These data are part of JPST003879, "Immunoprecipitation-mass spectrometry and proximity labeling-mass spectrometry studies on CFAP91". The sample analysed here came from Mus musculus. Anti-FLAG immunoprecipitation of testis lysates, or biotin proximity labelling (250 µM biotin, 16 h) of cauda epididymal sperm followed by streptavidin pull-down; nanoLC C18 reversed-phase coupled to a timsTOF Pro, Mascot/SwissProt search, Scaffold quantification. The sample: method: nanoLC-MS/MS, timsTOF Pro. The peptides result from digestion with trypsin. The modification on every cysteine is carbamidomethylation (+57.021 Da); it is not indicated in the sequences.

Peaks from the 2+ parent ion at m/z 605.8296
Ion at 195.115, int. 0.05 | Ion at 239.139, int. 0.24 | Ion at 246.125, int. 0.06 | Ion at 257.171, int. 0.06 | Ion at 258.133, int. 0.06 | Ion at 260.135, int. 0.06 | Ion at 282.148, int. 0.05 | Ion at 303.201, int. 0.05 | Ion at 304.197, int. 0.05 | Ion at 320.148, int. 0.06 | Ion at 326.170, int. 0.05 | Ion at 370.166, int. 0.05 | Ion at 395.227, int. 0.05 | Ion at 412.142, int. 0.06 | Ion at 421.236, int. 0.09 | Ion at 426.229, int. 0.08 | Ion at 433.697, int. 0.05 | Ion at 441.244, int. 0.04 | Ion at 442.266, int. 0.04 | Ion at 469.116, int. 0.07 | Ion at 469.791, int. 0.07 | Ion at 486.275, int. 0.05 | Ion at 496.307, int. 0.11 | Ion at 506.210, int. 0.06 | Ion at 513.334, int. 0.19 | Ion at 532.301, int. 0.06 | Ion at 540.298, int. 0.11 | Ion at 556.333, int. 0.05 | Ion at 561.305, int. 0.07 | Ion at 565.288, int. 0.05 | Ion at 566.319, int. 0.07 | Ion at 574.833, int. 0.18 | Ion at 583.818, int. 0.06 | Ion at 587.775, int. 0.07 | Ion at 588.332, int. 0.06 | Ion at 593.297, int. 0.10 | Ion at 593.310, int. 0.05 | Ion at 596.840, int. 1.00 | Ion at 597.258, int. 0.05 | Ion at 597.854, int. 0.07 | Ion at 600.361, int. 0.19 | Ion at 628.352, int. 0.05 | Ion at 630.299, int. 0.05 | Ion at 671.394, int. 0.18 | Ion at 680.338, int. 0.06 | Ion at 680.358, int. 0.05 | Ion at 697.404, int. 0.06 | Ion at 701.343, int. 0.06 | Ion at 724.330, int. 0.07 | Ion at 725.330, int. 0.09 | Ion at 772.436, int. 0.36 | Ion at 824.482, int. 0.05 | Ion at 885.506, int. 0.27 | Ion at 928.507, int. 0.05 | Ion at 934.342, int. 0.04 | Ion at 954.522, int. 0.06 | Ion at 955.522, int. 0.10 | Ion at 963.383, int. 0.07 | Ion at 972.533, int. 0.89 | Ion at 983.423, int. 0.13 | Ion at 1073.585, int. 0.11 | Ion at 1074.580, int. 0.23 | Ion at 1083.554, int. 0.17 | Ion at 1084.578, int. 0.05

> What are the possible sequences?
HTSLTASPQLR [very high]

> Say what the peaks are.
int(SPQL) (426.229), b6-H2O (593.310), y6 (671.394), b7-H2O (680.338), y7 (772.436), y8 (885.506), y9-H2O (954.522), y9-NH3 (955.522), y9 (972.533), y10 (1073.585)

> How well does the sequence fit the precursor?
That is an error of -1.6 ppm, since the calculated m/z is 605.8306.